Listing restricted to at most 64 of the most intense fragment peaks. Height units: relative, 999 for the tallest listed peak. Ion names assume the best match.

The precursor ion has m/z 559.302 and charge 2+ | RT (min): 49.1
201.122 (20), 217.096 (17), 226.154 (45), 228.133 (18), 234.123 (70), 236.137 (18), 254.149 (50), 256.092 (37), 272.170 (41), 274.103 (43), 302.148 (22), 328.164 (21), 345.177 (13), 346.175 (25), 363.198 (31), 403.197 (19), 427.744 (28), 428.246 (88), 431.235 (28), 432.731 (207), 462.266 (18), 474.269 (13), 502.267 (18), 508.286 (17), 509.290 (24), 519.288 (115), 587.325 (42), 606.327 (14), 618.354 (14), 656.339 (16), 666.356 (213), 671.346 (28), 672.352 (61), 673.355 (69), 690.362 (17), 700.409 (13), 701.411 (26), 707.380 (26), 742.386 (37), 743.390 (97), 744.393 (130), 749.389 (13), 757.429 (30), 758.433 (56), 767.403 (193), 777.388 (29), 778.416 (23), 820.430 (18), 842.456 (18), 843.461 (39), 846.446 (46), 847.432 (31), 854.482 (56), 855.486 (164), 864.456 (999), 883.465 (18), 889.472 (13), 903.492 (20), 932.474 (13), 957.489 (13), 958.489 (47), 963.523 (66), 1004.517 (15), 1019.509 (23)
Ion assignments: 226.154: a3, 236.137: b3-H2O, 254.149: b3, 345.177: int GVST, 346.175: y3-NH3, 363.198: y3, 403.197: int PTFG, 432.731: y8++, 462.266: y4, 502.267: y5-NH3, 519.288: y5, 656.339: b7, 666.356: y6, 749.389: y7-H2O, 767.403: y7, 846.446: y8-H2O, 847.432: y8-NH3, 864.456: y8, 963.523: y9
Peptide candidates:
* GPVPTFGVSTR 0.99
Modified residues: none; Cleavages seen: 7 of 10; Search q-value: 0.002; Specificity: one end was not made by the enzyme

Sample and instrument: The sample: organism: enrichment culture dominated by Candidatus Alkanivorans nitratireducens; material: enrichment culture cells; treatment: butane and nitrate; time: Phase 2 (nitrite reduction after nitrate depletion); setting: anaerobic bioreactor. Protease: trypsin. Data were collected with HCD fragmentation on Q Exactive.